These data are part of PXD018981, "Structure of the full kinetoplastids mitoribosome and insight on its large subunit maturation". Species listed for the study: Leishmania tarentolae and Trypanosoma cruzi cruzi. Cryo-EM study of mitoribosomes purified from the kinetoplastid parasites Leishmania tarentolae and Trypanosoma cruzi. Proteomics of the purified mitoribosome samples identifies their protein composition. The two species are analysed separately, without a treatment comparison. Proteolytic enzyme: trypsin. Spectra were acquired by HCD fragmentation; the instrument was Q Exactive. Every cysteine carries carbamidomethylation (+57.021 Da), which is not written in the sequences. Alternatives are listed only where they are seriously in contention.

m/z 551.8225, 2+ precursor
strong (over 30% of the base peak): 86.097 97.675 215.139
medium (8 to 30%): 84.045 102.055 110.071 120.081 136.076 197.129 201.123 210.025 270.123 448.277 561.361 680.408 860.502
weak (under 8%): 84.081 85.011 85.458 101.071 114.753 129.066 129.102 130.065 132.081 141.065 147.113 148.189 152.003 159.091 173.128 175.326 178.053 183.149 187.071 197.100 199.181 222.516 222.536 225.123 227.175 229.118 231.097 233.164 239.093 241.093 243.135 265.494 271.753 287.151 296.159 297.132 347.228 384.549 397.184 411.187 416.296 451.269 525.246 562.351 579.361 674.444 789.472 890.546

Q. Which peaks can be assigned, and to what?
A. 84.045 -> imm E-H2O; 84.081 -> imm K-NH3; 86.097 -> imm L/I; 102.055 -> a1; 129.102 -> y1-H2O; 147.113 -> y1; 173.128 -> internal-SL-CO; 187.071 -> internal-AD; 199.181 -> internal-IL-CO; 201.123 -> internal-SL; 215.139 -> a2; 225.123 -> b2-H2O; 227.175 -> internal-IL; 229.118 -> internal-DI; 243.135 -> b2; 296.159 -> b3-H2O; 347.228 -> y3; 411.187 -> b4-H2O; 448.277 -> y4; 561.361 -> y5; 674.444 -> y6; 789.472 -> y7; 860.502 -> y8

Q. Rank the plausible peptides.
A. EIADILTSLK [0.99]

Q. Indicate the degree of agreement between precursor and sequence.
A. Expected m/z 551.8213; deviation +2.1 ppm.